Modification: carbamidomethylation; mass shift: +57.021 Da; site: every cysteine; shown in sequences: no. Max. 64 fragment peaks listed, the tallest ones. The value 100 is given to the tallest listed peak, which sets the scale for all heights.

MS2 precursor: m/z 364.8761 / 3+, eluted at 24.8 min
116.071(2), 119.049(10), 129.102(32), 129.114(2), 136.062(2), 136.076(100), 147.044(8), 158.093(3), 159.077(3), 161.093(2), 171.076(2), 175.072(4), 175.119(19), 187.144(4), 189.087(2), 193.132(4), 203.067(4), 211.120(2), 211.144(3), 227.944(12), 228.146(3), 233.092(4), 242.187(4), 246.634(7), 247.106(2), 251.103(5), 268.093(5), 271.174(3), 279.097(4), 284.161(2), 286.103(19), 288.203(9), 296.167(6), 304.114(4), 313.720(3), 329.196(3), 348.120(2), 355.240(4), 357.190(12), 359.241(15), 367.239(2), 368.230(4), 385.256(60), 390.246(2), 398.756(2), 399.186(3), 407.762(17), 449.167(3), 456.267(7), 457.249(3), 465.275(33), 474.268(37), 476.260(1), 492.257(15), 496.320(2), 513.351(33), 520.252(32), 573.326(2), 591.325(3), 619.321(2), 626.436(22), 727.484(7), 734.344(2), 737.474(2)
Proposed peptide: YDSTLKPLR
Conf.: fairly high
Alternatives: none
Modifications: none | Chemical formula: C49H81N13O15 | Error: +8.2 ppm | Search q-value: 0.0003 | Stretches of unproven order: none
Matched peaks:
116.071(2) ?, 119.049(10) ?, 129.102(32) ?, 129.114(2) immonium R, 136.062(2) ?, 136.076(100) immonium Y, 147.044(8) ?, 158.093(3) y1-17, 159.077(3) ?, 161.093(2) ST-28 internal, 171.076(2) ST-18 internal, 175.072(4) DS-28 internal, 175.119(19) y1, 187.144(4) ?, 189.087(2) ST internal, 193.132(4) y3^2, 203.067(4) DS internal, 211.120(2) ?, 211.144(3) PL internal, 227.944(12) ?, 228.146(3) ?, 233.092(4) ?, 242.187(4) LK internal, 246.634(7) ?, 247.106(2) ?, 251.103(5) a2, 268.093(5) ?, 271.174(3) y2-17, 279.097(4) b2, 284.161(2) ?, 286.103(19) DST-18 internal, 288.203(9) y2, 296.167(6) ?, 304.114(4) DST internal, 313.720(3) y5^2, 329.196(3) ?, 348.120(2) b3-18, 355.240(4) y6-18^2, 357.190(12) ?, 359.241(15) ?, 367.239(2) ?, 368.230(4) y3-17, 385.256(60) y3, 390.246(2) ?, 398.756(2) y7-18^2, 399.186(3) ?, 407.762(17) y7^2, 449.167(3) b4-18, 456.267(7) y8-18^2, 457.249(3) ?, 465.275(33) y8^2, 474.268(37) ?, 476.260(1) ?, 492.257(15) ?, 496.320(2) y4-17, 513.351(33) y4, 520.252(32) ?, 573.326(2) ?, 591.325(3) ?, 619.321(2) ?, 626.436(22) y5, 727.484(7) y6, 734.344(2) ?, 737.474(2) ?

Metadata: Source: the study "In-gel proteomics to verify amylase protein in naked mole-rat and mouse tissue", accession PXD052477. Organisms in this study: Mus musculus and Heterocephalus glaber. Recorded for this sample: extract: in-gel tryptic digest. Proteins were proteolysed with trypsin. Peptides were fragmented with HCD and the spectra were recorded on Orbitrap Exploris 480.